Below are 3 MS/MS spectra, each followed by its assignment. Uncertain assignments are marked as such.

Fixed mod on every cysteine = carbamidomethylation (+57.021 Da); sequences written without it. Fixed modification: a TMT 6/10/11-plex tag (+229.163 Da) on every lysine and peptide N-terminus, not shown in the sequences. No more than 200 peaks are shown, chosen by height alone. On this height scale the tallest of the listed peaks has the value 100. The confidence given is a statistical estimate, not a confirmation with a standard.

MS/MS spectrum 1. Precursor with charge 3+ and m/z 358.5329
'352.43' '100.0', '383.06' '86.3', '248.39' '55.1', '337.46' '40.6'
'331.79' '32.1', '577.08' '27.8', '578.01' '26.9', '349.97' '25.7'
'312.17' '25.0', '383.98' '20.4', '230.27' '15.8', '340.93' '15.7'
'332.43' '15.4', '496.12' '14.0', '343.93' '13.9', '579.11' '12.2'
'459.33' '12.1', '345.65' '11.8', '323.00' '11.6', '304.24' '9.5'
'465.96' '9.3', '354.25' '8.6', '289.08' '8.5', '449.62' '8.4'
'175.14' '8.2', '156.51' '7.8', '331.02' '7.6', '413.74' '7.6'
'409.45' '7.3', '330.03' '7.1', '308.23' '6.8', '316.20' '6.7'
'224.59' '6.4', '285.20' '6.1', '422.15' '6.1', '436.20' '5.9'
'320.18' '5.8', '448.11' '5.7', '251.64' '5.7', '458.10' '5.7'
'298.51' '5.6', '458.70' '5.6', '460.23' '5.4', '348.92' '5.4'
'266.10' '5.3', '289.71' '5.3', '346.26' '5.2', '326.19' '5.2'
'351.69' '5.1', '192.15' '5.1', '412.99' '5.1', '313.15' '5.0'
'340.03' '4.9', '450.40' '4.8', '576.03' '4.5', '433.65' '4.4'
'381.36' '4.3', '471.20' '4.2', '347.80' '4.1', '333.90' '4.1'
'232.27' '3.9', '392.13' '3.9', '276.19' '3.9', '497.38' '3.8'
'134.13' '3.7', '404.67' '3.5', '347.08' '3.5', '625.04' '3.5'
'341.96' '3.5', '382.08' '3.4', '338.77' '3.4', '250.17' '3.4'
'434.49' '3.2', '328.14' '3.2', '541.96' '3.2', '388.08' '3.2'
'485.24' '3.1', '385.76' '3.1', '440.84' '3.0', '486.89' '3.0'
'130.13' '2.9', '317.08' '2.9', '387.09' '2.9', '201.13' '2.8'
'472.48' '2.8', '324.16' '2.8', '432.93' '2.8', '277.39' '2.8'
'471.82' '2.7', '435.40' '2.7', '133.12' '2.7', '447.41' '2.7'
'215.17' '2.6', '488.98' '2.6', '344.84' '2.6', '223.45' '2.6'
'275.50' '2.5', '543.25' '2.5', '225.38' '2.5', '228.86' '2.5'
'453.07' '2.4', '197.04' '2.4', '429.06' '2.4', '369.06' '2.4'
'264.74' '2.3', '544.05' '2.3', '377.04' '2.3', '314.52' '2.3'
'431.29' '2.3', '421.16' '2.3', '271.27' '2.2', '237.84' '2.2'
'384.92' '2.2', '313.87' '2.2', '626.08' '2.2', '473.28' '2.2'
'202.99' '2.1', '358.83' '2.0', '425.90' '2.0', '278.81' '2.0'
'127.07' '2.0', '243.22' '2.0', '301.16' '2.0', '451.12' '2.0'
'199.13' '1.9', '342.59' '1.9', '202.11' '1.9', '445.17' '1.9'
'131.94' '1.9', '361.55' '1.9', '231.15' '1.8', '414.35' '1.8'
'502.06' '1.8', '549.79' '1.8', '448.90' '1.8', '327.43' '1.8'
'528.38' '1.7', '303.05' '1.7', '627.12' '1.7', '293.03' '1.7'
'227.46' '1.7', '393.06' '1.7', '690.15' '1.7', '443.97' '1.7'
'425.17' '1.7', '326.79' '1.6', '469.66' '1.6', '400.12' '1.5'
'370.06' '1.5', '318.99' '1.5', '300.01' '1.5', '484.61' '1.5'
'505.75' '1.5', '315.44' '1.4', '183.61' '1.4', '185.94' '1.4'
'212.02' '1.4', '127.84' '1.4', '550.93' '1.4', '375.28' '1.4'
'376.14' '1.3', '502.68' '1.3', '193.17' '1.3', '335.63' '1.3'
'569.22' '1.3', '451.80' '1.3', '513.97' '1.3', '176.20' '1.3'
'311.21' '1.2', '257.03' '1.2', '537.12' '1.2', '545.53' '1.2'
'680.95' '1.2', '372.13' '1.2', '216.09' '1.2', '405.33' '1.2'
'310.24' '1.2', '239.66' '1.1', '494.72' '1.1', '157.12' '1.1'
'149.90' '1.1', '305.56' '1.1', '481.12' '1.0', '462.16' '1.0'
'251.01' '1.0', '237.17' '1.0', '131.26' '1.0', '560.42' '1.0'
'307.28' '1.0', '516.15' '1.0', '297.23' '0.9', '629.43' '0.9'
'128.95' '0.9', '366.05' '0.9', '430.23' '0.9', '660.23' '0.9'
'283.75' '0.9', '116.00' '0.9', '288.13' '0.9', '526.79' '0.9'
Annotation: none
Shortlist: no peptide assigned

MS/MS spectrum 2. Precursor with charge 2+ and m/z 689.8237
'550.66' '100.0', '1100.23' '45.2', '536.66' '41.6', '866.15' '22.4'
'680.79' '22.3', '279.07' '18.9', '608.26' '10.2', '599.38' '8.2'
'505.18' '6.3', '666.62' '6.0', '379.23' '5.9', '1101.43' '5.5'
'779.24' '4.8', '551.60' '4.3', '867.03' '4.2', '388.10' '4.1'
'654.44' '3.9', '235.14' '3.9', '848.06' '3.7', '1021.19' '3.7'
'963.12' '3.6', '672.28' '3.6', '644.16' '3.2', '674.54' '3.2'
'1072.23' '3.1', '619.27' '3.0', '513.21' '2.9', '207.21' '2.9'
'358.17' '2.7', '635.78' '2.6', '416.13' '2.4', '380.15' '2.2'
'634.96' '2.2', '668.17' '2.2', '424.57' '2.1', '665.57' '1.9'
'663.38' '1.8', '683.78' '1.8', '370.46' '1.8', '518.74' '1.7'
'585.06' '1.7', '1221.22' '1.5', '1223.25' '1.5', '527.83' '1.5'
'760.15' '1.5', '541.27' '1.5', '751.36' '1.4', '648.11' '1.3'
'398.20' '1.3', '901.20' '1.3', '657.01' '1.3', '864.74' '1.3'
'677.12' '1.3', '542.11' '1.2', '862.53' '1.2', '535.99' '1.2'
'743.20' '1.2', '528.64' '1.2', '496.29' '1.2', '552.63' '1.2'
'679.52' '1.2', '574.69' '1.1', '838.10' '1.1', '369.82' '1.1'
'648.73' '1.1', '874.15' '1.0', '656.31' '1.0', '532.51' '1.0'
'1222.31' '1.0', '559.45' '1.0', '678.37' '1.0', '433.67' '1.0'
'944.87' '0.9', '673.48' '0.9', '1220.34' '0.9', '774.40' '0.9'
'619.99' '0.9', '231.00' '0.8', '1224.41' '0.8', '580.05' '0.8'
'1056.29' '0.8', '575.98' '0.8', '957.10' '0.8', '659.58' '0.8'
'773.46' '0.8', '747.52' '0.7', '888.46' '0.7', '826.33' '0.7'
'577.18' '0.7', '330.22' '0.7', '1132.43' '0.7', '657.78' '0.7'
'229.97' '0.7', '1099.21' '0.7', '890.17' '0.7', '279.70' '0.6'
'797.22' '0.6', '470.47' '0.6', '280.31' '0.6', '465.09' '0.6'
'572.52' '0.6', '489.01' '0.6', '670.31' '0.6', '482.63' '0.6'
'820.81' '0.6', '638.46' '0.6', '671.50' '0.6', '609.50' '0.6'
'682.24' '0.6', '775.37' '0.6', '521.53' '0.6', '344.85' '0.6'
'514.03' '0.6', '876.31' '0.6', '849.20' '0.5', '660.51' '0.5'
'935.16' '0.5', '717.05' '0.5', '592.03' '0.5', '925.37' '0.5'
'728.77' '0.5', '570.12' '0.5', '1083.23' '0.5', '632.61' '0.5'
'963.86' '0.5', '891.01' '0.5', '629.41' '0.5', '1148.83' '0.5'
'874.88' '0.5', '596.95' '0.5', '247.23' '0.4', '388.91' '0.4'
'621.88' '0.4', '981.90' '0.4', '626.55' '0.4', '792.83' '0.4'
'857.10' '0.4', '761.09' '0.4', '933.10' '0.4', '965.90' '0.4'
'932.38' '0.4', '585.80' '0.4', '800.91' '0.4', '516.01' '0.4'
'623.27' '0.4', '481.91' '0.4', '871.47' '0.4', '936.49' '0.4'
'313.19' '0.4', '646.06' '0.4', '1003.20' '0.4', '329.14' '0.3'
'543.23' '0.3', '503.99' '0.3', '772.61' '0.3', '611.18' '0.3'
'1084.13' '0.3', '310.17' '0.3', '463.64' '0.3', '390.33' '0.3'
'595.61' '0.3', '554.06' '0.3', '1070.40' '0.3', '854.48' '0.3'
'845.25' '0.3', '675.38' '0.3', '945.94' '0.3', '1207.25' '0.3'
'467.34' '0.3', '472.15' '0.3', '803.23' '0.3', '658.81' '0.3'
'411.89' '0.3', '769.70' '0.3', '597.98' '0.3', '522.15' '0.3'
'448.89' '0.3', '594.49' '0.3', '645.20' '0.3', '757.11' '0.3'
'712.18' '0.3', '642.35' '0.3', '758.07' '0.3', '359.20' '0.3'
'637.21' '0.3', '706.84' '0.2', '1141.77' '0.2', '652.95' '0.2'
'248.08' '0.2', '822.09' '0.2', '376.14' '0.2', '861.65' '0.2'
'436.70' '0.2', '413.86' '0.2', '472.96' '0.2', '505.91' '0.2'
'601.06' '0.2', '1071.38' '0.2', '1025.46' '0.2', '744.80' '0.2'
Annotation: none
Shortlist: no reliable match

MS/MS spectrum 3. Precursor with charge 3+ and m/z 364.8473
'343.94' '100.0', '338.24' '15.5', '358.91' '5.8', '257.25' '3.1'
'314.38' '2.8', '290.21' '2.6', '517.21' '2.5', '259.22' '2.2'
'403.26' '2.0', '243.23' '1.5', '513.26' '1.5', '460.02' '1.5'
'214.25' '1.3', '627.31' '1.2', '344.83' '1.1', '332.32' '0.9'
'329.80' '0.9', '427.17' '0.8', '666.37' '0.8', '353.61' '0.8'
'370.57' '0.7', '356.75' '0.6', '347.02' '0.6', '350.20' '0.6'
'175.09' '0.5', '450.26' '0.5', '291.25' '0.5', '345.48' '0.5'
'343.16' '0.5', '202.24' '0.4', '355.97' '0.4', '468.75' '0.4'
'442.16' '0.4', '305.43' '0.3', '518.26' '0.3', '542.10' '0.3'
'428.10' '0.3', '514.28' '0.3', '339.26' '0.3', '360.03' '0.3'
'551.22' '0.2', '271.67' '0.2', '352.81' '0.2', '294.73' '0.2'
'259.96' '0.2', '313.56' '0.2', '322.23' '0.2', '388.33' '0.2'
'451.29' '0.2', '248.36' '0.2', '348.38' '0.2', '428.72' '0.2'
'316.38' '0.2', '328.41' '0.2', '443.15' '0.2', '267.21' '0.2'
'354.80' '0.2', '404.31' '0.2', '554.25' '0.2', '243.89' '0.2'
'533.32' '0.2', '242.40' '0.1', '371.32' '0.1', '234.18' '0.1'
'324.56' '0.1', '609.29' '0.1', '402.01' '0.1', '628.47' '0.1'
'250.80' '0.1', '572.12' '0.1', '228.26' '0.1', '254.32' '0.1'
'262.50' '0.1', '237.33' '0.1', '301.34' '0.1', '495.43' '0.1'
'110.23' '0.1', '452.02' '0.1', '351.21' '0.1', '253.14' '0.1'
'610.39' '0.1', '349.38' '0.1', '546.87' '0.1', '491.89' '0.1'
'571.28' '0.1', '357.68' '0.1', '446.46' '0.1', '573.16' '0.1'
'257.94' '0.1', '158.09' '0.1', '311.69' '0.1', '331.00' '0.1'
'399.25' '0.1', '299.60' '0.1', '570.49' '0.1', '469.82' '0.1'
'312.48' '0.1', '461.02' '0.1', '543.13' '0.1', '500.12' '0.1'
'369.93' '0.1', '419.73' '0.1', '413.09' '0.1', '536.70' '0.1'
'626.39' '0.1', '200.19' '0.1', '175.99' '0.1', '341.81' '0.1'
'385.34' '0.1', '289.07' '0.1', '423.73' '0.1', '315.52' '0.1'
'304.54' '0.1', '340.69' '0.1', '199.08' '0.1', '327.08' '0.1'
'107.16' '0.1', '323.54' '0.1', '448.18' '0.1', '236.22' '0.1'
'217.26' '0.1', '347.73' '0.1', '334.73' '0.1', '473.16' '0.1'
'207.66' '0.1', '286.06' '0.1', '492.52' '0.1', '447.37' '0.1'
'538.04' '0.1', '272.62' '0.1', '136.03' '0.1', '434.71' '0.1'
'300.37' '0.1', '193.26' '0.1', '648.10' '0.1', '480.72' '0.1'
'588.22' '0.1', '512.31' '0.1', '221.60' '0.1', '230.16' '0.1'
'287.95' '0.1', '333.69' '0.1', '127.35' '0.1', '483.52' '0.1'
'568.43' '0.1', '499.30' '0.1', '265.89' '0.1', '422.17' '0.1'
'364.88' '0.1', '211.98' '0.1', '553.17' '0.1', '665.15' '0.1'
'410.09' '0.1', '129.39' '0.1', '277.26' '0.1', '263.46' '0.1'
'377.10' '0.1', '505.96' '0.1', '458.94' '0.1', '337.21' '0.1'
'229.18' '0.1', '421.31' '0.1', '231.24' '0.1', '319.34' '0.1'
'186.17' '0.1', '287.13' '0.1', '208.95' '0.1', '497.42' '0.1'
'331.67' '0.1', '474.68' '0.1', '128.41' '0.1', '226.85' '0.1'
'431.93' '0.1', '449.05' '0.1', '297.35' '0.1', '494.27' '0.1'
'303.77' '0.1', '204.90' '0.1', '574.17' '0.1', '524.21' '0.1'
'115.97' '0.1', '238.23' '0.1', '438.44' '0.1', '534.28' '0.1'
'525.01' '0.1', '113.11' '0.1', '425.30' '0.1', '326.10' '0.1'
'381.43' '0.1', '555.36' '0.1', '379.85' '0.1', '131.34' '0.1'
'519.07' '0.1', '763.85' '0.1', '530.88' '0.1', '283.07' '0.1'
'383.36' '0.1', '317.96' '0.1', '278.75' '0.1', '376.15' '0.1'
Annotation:
290.21: y2 +DR
259.22: a1
358.91: prec-H2O+++
Shortlist:
* GYTDHDR (80%)

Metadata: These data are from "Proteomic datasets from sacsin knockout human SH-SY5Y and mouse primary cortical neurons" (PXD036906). Sample species: Mus musculus. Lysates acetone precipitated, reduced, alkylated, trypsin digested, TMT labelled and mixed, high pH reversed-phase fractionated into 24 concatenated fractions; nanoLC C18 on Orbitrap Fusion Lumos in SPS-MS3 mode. Digestion enzyme: trypsin. Dissociation method: CID. The fragment scans are low resolution (about ±0.5 m/z).